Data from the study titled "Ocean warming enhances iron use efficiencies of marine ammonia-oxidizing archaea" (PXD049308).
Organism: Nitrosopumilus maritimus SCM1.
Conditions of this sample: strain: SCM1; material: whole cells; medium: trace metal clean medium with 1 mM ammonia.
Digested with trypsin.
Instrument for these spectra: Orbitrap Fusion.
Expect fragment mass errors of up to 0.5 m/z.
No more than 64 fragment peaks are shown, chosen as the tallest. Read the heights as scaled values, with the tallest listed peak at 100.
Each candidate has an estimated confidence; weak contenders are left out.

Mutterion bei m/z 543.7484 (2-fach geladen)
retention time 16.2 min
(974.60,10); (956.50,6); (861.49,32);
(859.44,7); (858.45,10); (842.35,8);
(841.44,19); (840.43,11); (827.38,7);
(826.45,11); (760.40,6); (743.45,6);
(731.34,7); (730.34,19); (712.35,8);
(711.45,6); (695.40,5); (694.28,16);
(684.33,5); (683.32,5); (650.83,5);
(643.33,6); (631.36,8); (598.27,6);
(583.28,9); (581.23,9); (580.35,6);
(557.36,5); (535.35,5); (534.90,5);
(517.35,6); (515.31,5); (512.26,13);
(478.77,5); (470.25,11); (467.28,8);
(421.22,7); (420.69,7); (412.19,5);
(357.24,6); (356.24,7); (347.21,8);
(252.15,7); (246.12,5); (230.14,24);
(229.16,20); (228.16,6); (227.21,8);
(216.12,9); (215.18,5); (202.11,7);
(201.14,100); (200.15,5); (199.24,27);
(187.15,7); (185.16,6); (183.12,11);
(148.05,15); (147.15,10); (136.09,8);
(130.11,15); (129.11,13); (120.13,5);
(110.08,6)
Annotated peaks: y1 148.05 | y4 512.26 | y5 643.33 | y6 730.34 | y7 858.45 | b2 229.16 | b6 712.35 | b7 826.45 | b8^2 470.25 | y1-18 130.11 | y7-18 840.43 | y7-17 841.44 | b5-18 557.36 | b6-18 694.28 | a2 201.14 | a6 684.33 | p-18^2 534.90 | imm H 110.08 | y6 iso1 731.34 | b7 iso1 827.38 | y7-17 iso1 842.35 | y7 iso1 859.44
Top hit: DLQSMHNLE - near certain
PTMs: none | Mass error: +1.0 ppm | Share of listed intensity explained: 48% | Neutral mass: 1085.482 Da